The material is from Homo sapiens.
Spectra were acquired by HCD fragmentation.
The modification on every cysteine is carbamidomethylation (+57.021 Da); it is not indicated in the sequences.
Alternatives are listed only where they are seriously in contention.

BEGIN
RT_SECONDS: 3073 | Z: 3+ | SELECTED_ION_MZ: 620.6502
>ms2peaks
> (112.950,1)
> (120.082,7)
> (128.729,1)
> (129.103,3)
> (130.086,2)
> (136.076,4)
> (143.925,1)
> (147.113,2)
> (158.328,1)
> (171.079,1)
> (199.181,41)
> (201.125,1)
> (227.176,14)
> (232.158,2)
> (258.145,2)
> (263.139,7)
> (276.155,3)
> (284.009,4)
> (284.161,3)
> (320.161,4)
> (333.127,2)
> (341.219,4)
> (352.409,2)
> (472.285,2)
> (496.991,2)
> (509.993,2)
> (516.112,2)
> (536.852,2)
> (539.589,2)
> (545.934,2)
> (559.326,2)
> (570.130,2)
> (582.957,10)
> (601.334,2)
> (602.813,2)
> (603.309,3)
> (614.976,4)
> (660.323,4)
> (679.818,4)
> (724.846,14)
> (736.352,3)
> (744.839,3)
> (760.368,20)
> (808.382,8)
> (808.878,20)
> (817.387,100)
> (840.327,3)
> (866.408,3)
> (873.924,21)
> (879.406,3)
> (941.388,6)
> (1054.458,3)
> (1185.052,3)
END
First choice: LLNAEDEKREEEKEK
Posterior probability: 0.99
Elemental formula: C77H130N22O31 | Share of listed intensity explained: 74% | Cleavages seen: 8 of 14 | Protein match: Baculoviral IAP repeat-containing protein 2 (BIRC2, Q13490) | Residues: 434-448 | Organism: Homo sapiens | Observed mass: 1858.929 Da
Assignments:
* 129.103 = y1-H2O
* 130.086 = y1-NH3
* 147.113 = y1
* 199.181 = a2
* 227.176 = b2
* 258.145 = y2-H2O
* 276.155 = y2
* 341.219 = b3
* 582.957 = y14 3+
* 602.813 = y9 2+
* 614.976 = prec-NH3 3+
* 660.323 = y10 2+
* 724.846 = y11 2+
* 760.368 = y12 2+
* 808.382 = y13-H2O 2+
* 808.878 = y13-NH3 2+
* 817.387 = y13 2+
* 873.924 = y14 2+